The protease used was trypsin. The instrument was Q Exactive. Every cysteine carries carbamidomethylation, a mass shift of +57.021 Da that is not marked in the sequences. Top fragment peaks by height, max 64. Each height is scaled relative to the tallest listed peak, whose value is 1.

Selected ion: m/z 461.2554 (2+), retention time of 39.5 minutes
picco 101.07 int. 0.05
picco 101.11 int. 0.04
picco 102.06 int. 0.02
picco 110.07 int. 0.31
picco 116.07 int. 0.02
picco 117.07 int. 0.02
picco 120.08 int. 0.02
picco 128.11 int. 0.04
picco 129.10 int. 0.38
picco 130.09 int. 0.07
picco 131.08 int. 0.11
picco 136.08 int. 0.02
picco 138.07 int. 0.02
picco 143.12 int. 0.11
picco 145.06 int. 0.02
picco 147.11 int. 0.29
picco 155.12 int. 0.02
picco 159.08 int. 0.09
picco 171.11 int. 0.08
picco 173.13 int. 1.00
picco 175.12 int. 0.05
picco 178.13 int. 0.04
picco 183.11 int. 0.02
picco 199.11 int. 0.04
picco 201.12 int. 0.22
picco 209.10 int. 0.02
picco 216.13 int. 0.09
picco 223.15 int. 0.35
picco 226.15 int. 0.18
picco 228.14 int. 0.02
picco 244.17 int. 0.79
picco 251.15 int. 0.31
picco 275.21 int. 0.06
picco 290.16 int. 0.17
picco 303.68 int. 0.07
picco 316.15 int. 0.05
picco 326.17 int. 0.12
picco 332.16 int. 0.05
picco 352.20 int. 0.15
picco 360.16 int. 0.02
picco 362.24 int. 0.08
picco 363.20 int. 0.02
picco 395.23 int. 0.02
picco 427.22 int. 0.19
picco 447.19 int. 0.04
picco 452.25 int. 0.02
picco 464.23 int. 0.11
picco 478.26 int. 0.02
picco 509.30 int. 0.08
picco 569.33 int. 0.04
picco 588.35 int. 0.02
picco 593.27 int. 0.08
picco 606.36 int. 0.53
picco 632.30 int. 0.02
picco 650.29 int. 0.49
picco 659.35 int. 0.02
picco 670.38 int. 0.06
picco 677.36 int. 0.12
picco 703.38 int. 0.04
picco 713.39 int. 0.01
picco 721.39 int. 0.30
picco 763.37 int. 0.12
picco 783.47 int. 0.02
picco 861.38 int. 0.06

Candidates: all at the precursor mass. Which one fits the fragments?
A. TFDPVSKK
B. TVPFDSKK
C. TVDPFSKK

Final answer: C, TVDPFSKK. A count of matched b and y ions gives 3 for A, 5 for B and 9 for C.

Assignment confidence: confident, 99%
Fragment ions: K immonium (101.11); F immonium (120.08); y1-H2O (129.10); y1-NH3 (130.09); y1 (147.11); a2 (173.13); b2-H2O (183.11); b2 (201.12); y2 (275.21); y5²⁺ (303.68); b3 (316.15); internal PFS (332.16); internal DPF (360.16); y3 (362.24); internal FSK (363.20); internal DPFS (447.19); parent-H2O²⁺ (452.25); y4 (509.30); y5-H2O (588.35); y5 (606.36); y6-H2O (703.38); y6 (721.39)
Likely interfering peptide: SAIGEGMTR, charge 2, m/z 461.23; its peaks: b2 (159.08); y1 (175.12); y4 (464.23); y5 (593.27); y6 (650.29); y7 (763.37)